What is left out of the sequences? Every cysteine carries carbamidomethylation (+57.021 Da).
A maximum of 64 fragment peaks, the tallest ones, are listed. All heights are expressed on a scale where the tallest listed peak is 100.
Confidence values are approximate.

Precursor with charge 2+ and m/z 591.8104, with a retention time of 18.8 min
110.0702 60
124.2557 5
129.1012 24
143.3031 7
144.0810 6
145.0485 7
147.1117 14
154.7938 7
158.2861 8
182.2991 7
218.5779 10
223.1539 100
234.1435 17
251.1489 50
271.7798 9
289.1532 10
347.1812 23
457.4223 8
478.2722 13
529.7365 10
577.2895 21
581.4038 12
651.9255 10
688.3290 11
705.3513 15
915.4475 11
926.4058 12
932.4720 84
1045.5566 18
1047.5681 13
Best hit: HINLQSQQSK, probability 0.99
Modified residues: none
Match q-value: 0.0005
Taxon: Flavobacterium johnsoniae
Observed mass: 1181.606 Da
Residues whose order the peaks leave open: N3-L4
Peak annotations:
| m/z | ion |
|---|---|
| 147.1117 | y1 |
| 234.1435 | y2 |
| 577.2895 | y5 |
| 705.3513 | y6 |
| 932.4720 | y8 |
| 1045.5566 | y9 |
| 251.1489 | b2 |
| 478.2722 | b4 |
| 347.1812 | b6++ |
| 129.1012 | y1-H2O |
| 688.3290 | y6-NH3 |
| 915.4475 | y8-NH3 |
| 223.1539 | a2 |
| 110.0702 | H immonium |

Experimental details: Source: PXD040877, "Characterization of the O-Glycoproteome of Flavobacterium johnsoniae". The sample comes from Flavobacterium johnsoniae UW101. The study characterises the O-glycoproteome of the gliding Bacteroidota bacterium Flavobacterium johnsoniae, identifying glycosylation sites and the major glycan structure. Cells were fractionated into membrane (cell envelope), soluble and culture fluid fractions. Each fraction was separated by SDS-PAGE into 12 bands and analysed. Recorded for this sample: strain: UW101; material: soluble fraction; extract: SDS-PAGE gel bands, trypsin digest. Proteolysis: trypsin. The mass spectrometer used for acquisition was Orbitrap Fusion Lumos.